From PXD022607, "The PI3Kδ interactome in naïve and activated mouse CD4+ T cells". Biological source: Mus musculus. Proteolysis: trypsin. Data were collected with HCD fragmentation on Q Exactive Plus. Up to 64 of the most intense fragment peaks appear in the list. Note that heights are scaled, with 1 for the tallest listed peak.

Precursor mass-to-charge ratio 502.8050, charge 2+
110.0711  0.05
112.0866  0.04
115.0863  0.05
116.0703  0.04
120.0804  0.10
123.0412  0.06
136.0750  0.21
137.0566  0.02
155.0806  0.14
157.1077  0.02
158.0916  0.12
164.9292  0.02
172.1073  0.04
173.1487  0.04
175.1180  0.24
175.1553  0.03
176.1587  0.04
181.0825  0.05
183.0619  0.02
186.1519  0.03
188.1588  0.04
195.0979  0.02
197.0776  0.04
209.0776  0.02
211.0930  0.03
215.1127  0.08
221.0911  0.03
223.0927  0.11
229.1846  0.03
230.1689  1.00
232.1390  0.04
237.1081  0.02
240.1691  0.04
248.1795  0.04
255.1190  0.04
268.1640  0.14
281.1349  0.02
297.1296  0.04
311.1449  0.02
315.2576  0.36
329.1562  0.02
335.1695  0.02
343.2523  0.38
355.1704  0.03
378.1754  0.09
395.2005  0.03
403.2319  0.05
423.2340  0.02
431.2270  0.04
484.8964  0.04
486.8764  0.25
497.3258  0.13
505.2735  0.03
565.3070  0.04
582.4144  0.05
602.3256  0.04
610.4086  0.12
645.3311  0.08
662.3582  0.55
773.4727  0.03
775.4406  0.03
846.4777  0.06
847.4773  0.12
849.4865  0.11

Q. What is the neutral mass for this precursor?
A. 1003.595 Da, i.e. (m/z − 1.00728) × 2.

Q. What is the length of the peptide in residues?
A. A total of 7 residues.

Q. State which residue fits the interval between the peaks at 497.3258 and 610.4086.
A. The spacing of 113.0828 matches leucine or isoleucine (L/I), whose residue mass is 113.0841.

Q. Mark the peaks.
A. intact tag at 230.1689, y6 at 662.3582, b1 at 343.2523, a1 at 315.2576, y1 at 175.1180, immonium Y at 136.0750, int(PGI) at 268.1640, int(PG) at 155.0806, b3 at 497.3258, y1-NH3 at 158.0916, b4 at 610.4086, y3-NH3 at 378.1754, y2-NH3 at 215.1127, y6-NH3 at 645.3311, a4 at 582.4144, immonium R-NH3 at 112.0866, int(PGIY) at 431.2270, y2 at 232.1390, y5 at 565.3070, y3 at 395.2005, int(YG) at 221.0911, b5 at 773.4727, y1-H2O at 157.1077

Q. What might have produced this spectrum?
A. [+229.1629]-IPGIYGR
Confidence: 99%

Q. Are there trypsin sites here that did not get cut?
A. No, none.

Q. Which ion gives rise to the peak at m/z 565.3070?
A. Peak m/z 565.3070 -> y5: the last 5 residues (GIYGR), charge 1+.

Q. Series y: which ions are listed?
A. y1, y2, y3, y5 and y6.

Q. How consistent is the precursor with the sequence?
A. The theoretical value, m/z 502.8082, yields a relative error of -6.3 ppm.